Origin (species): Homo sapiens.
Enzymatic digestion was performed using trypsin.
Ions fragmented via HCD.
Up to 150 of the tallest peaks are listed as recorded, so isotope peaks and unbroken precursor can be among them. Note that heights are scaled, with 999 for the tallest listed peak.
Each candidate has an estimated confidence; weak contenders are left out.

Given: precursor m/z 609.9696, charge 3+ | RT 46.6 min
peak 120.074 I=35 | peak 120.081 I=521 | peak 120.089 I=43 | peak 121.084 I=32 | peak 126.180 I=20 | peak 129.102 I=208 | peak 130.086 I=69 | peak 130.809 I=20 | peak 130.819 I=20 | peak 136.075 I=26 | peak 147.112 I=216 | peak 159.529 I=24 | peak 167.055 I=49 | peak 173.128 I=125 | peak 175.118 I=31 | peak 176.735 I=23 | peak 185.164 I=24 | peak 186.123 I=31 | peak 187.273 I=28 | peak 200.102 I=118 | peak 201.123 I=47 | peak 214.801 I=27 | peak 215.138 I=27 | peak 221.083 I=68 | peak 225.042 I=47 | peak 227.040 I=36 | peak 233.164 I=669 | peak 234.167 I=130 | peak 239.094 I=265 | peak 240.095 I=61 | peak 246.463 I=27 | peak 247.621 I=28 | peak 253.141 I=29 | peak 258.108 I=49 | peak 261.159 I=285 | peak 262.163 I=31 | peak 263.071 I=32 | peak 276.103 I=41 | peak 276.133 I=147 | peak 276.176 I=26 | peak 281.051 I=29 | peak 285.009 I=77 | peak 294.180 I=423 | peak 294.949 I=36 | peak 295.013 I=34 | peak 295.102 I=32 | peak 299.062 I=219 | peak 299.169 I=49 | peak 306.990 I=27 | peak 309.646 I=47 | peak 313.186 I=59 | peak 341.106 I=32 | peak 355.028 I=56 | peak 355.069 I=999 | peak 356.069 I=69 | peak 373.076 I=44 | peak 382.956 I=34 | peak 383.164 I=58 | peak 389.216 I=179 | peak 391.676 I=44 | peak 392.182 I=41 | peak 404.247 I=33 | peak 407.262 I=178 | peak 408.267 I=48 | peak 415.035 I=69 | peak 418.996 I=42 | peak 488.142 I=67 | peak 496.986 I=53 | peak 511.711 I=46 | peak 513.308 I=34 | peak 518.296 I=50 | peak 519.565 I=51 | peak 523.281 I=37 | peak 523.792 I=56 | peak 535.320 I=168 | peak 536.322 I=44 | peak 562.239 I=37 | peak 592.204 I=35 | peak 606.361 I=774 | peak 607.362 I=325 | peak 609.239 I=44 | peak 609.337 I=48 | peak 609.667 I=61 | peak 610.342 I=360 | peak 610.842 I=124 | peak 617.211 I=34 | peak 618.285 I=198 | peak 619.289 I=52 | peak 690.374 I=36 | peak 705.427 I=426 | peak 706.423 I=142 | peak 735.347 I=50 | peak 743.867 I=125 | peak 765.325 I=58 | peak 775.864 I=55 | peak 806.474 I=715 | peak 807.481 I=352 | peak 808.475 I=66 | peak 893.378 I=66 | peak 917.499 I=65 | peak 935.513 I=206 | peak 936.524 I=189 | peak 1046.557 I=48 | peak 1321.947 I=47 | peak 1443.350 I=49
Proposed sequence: IFQNDM(ox)QETVAQLFK
Reliability: high, 99%
Other possibilities: -
Formula: C81H126N20O26S
Mass error: -0.2 ppm
Protein match: Multimerin-1 (MMRN1, Q13201)
Position in protein: 397-411
Organism: Homo sapiens
Observed mass: 1826.887 Da
Order not fixed by the main ion series: I1-F2, N4-D5
Interpreted peaks: immonium F = 120.081, immonium F isotope = 121.084, y(1)-H2O = 129.102, y(1)-NH3 = 130.086, y(1) = 147.112, internal-TV-CO = 173.128, internal-AQ = 200.102, internal-TV = 201.123, a(2) = 233.164, a(2) isotope = 234.167, internal-QE-H2O = 240.095, internal-QE = 258.108, b(2) = 261.159, b(2) isotope = 262.163, internal-M(ox)Q = 276.103, internal-FQ = 276.133, y(2) = 294.180, internal-VAQ = 299.169, internal-AQL = 313.186, b(3) = 389.216, y(3) = 407.262, y(3) isotope = 408.267, y(4)-NH3 = 518.296, y(9)-H2O^2+ = 523.281, y(4) = 535.320, y(4) isotope = 536.322, y(5) = 606.361, y(5) isotope = 607.362, b(5) = 618.285, b(5) isotope = 619.289, y(6) = 705.427, b(6) = 765.325, y(13)-NH3^2+ = 775.864, y(7) = 806.474, y(7) isotope = 807.481, b(7) = 893.378, y(8)-H2O = 917.499, y(8) = 935.513, y(8) isotope = 936.524